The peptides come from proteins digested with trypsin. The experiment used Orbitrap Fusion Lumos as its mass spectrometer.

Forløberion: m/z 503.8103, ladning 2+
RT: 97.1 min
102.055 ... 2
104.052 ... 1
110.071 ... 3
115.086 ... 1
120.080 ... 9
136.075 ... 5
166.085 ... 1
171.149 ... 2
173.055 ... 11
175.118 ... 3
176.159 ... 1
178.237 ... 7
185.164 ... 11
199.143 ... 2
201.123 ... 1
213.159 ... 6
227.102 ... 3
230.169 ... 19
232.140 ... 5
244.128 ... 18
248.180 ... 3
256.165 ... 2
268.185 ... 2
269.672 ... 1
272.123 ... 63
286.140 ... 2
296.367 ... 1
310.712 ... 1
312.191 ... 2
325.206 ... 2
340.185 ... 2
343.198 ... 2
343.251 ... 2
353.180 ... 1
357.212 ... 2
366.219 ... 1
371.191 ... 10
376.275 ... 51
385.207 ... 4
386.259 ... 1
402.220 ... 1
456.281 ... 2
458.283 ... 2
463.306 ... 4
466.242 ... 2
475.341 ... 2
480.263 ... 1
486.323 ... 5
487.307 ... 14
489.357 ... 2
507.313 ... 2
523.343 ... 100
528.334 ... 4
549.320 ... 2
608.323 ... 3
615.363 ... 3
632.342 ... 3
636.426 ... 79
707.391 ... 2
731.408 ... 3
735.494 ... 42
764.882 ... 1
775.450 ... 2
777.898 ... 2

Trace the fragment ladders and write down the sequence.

Precursor at m/z 503.8103 and 2+, hence neutral mass 1005.606 Da.

The y series goes from the C-terminus, and its starting value is water plus a proton (19.018):
y1 376.275: +357.257 = K(+229.16)
y2 523.343: +147.068 = F
y3 636.426: +113.083 = L/I
y4 735.494: +99.068 = V
Last y ion to MH+: 271.12 = a gap that may be D + R (this step gives no order)

The b ladder begins at 1.007 (a proton) and is read from the N-terminus:
b2 173.055: +172.048 = a gap that may be D + G (this step gives no order)
b3 272.123: +99.068 = V
b4 371.191: +99.068 = V
Remainder from the last b ion to MH+ minus water: 617.41 = a stretch of undetermined residues

Putting the steps together: [172.048 Da]VVLFK(tmt). This is not a full sequence. Leu and Ile weigh the same, so both are written L.

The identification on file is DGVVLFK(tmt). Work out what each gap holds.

- DG: calculated 172.048, observed 172.048
The whole peptide comes to 1005.606 Da, against 1005.606 measured.

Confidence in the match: strong, 95%
Peak annotations: 523.343 (y2) | 636.426 (y3) | 272.123 (b3) | 376.275 (y1) | 735.494 (y4) | 230.169 (whole tag) | 244.128 (a3) | 173.055 (b2) | 185.164 (VL-CO internal) | 371.191 (b4) | 120.080 (immonium F) | 213.159 (VL internal) | 171.149 (VV-CO internal) | 256.165 (GVV internal) | 343.198 (a4) | 199.143 (VV internal) | 353.180 (b4-H2O)